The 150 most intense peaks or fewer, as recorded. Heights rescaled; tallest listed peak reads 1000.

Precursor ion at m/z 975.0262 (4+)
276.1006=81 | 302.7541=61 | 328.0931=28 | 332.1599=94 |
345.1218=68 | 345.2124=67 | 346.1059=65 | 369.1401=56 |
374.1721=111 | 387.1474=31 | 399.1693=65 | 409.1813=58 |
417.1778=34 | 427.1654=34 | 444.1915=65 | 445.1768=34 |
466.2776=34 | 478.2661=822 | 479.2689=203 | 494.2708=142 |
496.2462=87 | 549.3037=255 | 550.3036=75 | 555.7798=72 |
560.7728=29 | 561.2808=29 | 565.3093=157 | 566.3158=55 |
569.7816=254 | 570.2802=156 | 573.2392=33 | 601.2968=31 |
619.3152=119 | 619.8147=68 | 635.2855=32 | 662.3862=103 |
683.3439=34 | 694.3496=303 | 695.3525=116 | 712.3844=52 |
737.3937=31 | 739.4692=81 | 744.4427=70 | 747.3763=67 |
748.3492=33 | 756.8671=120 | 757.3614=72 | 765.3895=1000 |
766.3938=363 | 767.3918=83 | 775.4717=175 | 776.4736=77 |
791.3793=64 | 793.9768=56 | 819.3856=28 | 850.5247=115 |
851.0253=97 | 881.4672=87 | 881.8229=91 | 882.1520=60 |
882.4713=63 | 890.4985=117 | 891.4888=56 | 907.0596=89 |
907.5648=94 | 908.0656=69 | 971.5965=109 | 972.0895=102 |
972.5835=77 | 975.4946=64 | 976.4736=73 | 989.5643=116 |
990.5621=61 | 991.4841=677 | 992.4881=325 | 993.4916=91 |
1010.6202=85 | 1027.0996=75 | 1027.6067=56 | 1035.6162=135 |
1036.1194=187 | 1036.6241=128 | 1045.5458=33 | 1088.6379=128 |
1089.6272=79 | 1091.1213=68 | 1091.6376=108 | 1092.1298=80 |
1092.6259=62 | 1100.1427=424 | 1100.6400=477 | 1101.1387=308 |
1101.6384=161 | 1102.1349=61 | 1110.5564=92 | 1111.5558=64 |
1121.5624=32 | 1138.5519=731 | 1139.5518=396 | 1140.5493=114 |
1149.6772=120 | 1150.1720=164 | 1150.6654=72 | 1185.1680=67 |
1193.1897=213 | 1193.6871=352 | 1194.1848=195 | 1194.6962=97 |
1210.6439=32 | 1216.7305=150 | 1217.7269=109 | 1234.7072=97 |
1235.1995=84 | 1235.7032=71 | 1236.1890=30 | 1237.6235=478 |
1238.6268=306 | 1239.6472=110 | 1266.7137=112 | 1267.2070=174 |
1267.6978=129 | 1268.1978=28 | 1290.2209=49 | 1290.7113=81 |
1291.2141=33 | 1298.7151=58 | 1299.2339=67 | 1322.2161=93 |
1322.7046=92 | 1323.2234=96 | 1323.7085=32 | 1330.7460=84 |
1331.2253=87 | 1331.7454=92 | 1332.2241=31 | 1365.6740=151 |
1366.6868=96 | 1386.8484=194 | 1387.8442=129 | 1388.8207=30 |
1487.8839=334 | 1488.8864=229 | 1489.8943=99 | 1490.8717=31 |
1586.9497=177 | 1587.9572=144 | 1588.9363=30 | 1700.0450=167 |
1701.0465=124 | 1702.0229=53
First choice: TAAIHAEAPEFVQM[Oxidation]SVEQEILVTGIKVVDLLAPYAK
How sure: 99%
Molecular formula: C177H286N42O54S
Explained intensity: 85%
Source protein: ATP synthase subunit beta, mitochondrial (ATPsynbeta, Q05825)
Position in protein: 140-175
Species: Drosophila melanogaster
Neutral mass: 3896.076 Da
Peak annotations: 276.1006: int. QM[Oxidation] | 332.1599: int. APY | 374.1721: int. PEF | 409.1813: int. HAEA | 466.2776: a5 | 478.2661: y4 | 479.2689: y4 13C | 494.2708: b5 | 496.2462: b10^2+ | 549.3037: y5 | 550.3036: y5 13C | 560.7728: b11-H2O^2+ | 565.3093: b6 | 566.3158: b6 13C | 569.7816: b11^2+ | 570.2802: b11^2+ 13C | 601.2968: int. PEFVQ | 619.3152: b12^2+ | 619.8147: b12^2+ 13C | 662.3862: y6 | 683.3439: b13^2+ | 694.3496: b7 | 695.3525: b7 13C | 737.3937: a8 | 744.4427: y14^2+ | 747.3763: b8-H2O | 748.3492: b14-NH3^2+ | 756.8671: b14^2+ | 765.3895: b8 | 766.3938: b8 13C | 767.3918: b8 13C2 | 775.4717: y7 | 776.4736: y7 13C | 791.3793: b15-H2O^2+ | 793.9768: y15^2+ | 850.5247: y16^2+ | 851.0253: y16^2+ 13C | 890.4985: y8 | 907.0596: y17^2+ | 907.5648: y17^2+ 13C | 908.0656: y17^2+ 13C2 | 971.5965: y18^2+ | 972.0895: y18^2+ 13C | 972.5835: y18^2+ 13C2 | 989.5643: y9 | 990.5621: y9 13C | 991.4841: b10 | 992.4881: b10 13C | 993.4916: b10 13C2 | 1027.0996: y19-NH3^2+ | 1027.6067: y19-NH3^2+ 13C | 1035.6162: y19^2+ | 1036.1194: y19^2+ 13C | 1036.6241: y19^2+ 13C2 | 1088.6379: y10 | 1091.1213: y20-H2O^2+ | 1091.6376: y20-NH3^2+ | 1092.1298: y20-NH3^2+ 13C | 1092.6259: y20-NH3^2+ 13C2 | 1100.1427: y20^2+ | 1100.6400: y20^2+ 13C | 1101.1387: y20^2+ 13C2 | 1101.6384: y20^2+ 13C3 | 1110.5564: a11 | 1111.5558: a11 13C | 1138.5519: b11 | 1139.5518: b11 13C | 1140.5493: b11 13C2 | 1149.6772: y21^2+ | 1150.1720: y21^2+ 13C | 1150.6654: y21^2+ 13C2 | 1193.1897: y22^2+ | 1193.6871: y22^2+ 13C | 1194.1848: y22^2+ 13C2 | 1194.6962: y22^2+ 13C3 | 1216.7305: y11 | 1217.7269: y11 13C | 1234.7072: y23-CH4SO^2+ | 1235.1995: y23-CH4SO^2+ 13C | 1235.7032: y23-CH4SO^2+ 13C2 | 1237.6235: b12 | 1238.6268: b12 13C | 1266.7137: y23^2+ | 1267.2070: y23^2+ 13C | 1267.6978: y23^2+ 13C2 | 1268.1978: y23^2+ 13C3 | 1322.2161: y24-NH3^2+ | 1330.7460: y24^2+ | 1365.6740: b13 | 1366.6868: b13 13C | 1386.8484: y13 | 1387.8442: y13 13C | 1487.8839: y14 | 1488.8864: y14 13C | 1489.8943: y14 13C2 | 1586.9497: y15 | 1587.9572: y15 13C | 1700.0450: y16 | 1701.0465: y16 13C

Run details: Sample origin: Drosophila melanogaster. Experimental condition: material: flight muscle. Proteins were digested with trypsin. The mass spectrometer used was Q Exactive HF, with HCD as the fragmentation method.